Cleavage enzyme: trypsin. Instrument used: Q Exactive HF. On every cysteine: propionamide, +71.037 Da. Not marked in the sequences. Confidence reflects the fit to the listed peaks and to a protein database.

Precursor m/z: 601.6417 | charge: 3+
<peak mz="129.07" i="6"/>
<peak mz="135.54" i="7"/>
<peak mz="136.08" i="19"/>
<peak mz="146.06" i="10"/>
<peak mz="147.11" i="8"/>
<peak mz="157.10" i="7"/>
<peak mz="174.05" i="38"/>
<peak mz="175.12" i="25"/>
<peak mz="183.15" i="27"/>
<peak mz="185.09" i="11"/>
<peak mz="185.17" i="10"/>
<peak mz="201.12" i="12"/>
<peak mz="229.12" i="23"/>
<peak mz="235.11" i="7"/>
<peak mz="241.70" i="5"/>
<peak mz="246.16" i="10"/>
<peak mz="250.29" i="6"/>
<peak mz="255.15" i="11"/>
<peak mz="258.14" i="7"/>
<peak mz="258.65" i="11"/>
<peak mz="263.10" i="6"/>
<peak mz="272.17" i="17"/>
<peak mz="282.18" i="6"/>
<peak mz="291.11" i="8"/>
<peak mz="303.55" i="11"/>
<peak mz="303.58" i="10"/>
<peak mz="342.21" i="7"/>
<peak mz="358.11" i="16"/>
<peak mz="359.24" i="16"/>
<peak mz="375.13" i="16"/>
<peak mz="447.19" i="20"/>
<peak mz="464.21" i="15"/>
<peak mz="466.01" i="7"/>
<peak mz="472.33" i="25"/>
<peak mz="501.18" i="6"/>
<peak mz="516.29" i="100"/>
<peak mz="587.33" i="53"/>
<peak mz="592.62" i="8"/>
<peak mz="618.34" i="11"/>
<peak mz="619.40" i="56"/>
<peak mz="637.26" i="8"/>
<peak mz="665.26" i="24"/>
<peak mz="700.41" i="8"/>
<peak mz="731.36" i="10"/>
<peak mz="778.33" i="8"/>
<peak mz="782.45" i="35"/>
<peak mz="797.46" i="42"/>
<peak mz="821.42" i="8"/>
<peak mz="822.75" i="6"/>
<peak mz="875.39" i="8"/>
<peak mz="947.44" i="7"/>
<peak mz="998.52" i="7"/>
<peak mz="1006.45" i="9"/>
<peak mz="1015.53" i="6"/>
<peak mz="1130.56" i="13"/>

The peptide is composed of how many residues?
Number of residues: 15.

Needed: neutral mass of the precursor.
Subtract 1.00728 from the m/z and multiply the result by 3: 1801.903 Da.

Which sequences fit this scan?
* IDIPSFDW[Dioxidation]PIAPFPR 90%

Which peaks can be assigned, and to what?
175.12 y1, 272.17 y2, 516.29 y4, 258.65 y4^2, 587.33 y5, 700.41 y6, 797.46 y7, 1015.53 y8, 1130.56 y9, 731.36 y12^2, 229.12 b2, 342.21 b3, 1006.45 b8, 255.15 y2-17, 998.52 y8-17, 201.12 a2, 157.10 PS-28 internal, 185.09 PS internal, 235.11 SF internal, 263.10 FD internal, 282.18 PIA internal, 447.19 PSFD internal, 665.26 PSFDW[Dioxidation] internal

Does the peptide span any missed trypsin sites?
The peptide contains none.

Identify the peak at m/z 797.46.
Ion y7 is the peak at m/z 797.46: the last 7 residues (PIAPFPR), charge 1+.

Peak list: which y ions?
y1, y2, y4, y5, y6, y7, y8, y9 and y12.